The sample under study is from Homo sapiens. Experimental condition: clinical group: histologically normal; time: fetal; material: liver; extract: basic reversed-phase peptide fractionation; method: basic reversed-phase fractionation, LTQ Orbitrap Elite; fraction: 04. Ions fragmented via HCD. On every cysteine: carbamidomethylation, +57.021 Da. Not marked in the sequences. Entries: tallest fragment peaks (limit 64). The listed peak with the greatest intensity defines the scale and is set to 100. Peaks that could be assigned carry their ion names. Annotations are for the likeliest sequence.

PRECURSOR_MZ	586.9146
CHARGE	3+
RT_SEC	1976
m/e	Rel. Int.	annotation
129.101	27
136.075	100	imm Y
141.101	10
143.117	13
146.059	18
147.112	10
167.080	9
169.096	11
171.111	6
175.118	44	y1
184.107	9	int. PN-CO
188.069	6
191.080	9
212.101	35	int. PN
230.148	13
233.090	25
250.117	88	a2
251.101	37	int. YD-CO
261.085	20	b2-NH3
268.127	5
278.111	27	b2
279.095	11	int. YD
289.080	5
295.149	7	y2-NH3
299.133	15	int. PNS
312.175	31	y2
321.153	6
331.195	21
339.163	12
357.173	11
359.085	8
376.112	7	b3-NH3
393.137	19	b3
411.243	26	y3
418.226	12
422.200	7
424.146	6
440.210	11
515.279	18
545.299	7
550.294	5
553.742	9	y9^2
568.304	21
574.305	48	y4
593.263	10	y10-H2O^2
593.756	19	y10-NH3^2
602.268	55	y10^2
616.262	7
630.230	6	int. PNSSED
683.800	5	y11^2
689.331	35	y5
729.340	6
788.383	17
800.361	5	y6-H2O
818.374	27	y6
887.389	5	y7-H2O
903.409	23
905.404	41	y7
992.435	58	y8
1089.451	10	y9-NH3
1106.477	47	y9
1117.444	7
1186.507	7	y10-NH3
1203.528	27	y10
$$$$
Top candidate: NYDYPNSSEDYVHR
Posterior probability: 99%
Modifications: none
Calculated monoisotopic mass: 1757.7281 Da
Precursor mass error: -3.5 ppm